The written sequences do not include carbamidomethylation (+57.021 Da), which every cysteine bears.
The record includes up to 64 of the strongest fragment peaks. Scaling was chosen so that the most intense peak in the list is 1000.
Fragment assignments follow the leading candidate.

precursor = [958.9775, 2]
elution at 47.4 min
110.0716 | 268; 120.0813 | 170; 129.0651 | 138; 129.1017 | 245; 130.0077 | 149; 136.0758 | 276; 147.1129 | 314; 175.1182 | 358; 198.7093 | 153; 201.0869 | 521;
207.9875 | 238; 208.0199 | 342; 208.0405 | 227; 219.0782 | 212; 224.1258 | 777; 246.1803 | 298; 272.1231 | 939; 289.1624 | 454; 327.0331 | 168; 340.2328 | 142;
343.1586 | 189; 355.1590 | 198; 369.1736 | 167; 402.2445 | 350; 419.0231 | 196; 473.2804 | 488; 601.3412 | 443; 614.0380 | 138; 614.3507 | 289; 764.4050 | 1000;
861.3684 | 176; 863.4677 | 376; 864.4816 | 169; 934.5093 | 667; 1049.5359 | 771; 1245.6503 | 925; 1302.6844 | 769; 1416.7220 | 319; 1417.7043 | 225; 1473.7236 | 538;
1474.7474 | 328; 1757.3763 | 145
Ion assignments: {"175.1182": "y(1)", "289.1624": "y(2)", "402.2445": "y(3)", "473.2804": "y(4)", "601.3412": "y(5)", "764.4050": "y(6)", "863.4677": "y(7)", "934.5093": "y(8)", "1049.5359": "y(9)", "1245.6503": "y(11)", "1302.6844": "y(12)", "1416.7220": "y(13)", "1473.7236": "y(14)", "201.0869": "b(2)", "272.1231": "b(3)", "343.1586": "b(4)", "369.1736": "internal-GPVD", "136.0758": "imm(Y)"}
Candidates, best first:
1. AEAATGNGPVDAVYQAINR: 99%
Modifications: none
Chemical formula: C81H129N25O29
Monoisotopic mass: 1915.9388 Da
Share of listed intensity explained: 63%
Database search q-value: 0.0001
Order not fixed by the main ion series: A1-E2, P9-V10

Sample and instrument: The digesting enzyme was trypsin. MS instrument: Q Exactive | fragmentation: HCD.